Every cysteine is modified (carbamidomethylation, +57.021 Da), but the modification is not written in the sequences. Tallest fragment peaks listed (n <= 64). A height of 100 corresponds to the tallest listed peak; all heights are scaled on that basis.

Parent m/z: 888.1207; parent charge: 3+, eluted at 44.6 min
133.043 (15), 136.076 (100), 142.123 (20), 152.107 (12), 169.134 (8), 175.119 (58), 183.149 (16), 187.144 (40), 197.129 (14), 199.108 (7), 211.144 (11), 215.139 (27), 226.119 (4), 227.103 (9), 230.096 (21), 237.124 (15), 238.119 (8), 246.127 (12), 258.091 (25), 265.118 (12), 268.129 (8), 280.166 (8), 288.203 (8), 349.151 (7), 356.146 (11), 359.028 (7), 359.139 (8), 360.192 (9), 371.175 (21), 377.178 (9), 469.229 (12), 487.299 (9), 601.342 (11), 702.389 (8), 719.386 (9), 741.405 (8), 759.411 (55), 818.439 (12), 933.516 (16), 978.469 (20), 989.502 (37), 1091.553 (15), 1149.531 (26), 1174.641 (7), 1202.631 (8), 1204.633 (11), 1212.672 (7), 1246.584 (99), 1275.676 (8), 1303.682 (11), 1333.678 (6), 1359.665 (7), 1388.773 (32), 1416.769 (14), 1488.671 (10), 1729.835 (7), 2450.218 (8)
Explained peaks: 175.119 y(1) +R; 288.203 y(2) +L; 487.299 y(4) +QA; 601.342 y(5) +N; 702.389 y(6) +T; 759.411 y(7) +G; 989.502 y(9) +TE; 1149.531 y(10) +C; 1246.584 y(11) +P; 1359.665 y(12) +L; 1729.835 y(15) +PIC; 215.139 b(2) +LT; 933.516 b(8); 1303.682 b(11) +PIC; 1416.769 b(12) +L; 741.405 y(7)-H2O; 197.129 b(2)-H2O; 360.192 b(3)-H2O; 187.144 a(2); 1388.773 a(12); 183.149 int(PI-CO); 211.144 int(PI); 230.096 int(PC-CO); 237.124 int(TY-CO); 258.091 int(PC); 265.118 int(TY); 349.151 int(YGQ); 359.139 int(PCT); 371.175 int(PIC); 133.043 immonium C(cam); 136.076 immonium Y
Putative IDs:
1) LTYGQTLRPICLPCTEGTNQALR	99%
Elemental formula: C113H188N34O36S2; Precursor error: +1.3 ppm; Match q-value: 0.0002; Precursor neutral mass: 2661.340 Da; Stretches of unproven order: L1-T2, Y3-R8, P9-C11, T15-E16, Q20-A21

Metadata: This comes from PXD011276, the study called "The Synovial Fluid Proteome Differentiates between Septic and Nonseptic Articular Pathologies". Organism(s): Equus caballus. Proteolysis was carried out with trypsin. Acquisition instrument: Q Exactive.